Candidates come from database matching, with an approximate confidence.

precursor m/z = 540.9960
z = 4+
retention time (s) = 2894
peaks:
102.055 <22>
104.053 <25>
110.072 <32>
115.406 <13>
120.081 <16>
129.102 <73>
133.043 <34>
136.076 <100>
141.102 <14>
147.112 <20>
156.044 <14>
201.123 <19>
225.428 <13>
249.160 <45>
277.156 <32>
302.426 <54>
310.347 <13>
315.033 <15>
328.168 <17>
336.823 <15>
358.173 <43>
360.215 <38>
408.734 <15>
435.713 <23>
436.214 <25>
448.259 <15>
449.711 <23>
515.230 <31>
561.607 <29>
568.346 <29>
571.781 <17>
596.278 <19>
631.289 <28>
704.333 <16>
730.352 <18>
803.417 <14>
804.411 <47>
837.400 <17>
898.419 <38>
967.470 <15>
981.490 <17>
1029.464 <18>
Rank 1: RPHETGGYMLEC[Carbamidomethyl]VC[Carbamidomethyl]LGN[Ammonia-loss]GK
Chance of being right: 40%
Peaks accounted for:
| m/z | ion |
|---|---|
| 102.06 | imm E |
| 104.05 | imm M |
| 110.07 | imm H |
| 129.10 | y1-18 |
| 133.04 | imm C(cam) |
| 136.08 | imm Y |
| 147.11 | y1 |
| 358.17 | y4 |
| 449.71 | b8^2+ |
| 515.23 | b9^2+ |
| 571.78 | b10^2+ |
| 631.29 | y6 |
| 730.35 | y7 |
| 898.42 | b8 |
| 1029.46 | b9 |

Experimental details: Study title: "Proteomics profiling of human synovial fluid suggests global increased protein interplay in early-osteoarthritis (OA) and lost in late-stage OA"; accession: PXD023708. Organism: Homo sapiens. Experimental condition: material: synovial fluid; clinical group: knee osteoarthritis. The proteins underwent trypsin digestion. Recorded with HCD fragmentation (instrument: Q Exactive HF-X).